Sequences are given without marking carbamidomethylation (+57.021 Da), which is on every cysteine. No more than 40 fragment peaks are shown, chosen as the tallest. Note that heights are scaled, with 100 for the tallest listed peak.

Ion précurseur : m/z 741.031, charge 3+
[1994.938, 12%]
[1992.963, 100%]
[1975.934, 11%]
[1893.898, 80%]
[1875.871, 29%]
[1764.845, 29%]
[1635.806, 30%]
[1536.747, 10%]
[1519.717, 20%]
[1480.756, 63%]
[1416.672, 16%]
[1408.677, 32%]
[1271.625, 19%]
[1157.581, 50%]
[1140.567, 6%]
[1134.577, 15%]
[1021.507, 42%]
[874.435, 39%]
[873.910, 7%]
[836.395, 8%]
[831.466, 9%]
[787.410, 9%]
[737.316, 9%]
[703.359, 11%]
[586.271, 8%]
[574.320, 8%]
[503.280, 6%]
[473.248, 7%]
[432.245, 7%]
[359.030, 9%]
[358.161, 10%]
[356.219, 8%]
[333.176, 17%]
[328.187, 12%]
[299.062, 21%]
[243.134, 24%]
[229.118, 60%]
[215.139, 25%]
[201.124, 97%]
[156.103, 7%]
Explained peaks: [(201.124, "a2"), (229.118, "b2"), (328.187, "b3"), (333.176, "y3"), (358.161, "int(VEE)"), (432.245, "y4"), (503.280, "y5"), (574.320, "y6"), (586.271, "b5"), (703.359, "y7"), (831.466, "y8"), (1140.567, "y11-NH3"), (1157.581, "y11"), (1271.625, "y12"), (1408.677, "y13"), (1519.717, "y14-NH3"), (1536.747, "y14"), (1635.806, "y15"), (1764.845, "y16"), (1875.871, "y17-H2O"), (1893.898, "y17"), (1975.934, "y18-NH3"), (1992.963, "y18")]
Suggested sequence: DIVEEVQHNPNDKEAAVGEK
Assignment confidence: firm
PTMs: none; Molecular formula: C93H149N27O36; Intensity explained: 67%; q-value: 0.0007; Order taken from the database: D1-I2, P10-D12, G18-K20

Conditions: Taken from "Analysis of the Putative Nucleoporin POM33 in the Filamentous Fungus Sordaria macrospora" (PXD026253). The biological source of the sample is Sordaria macrospora. Conditions of this sample: material: mycelium; medium: biomalt maize medium (BMM), liquid; time: 3 days growth; extract: anti-TagRFP-T pulldown, in-gel tryptic digest. Digest: trypsin. Instrument: Q Exactive HF. Fragment peaks have been charge-reduced to 1+ wherever their charge could be determined.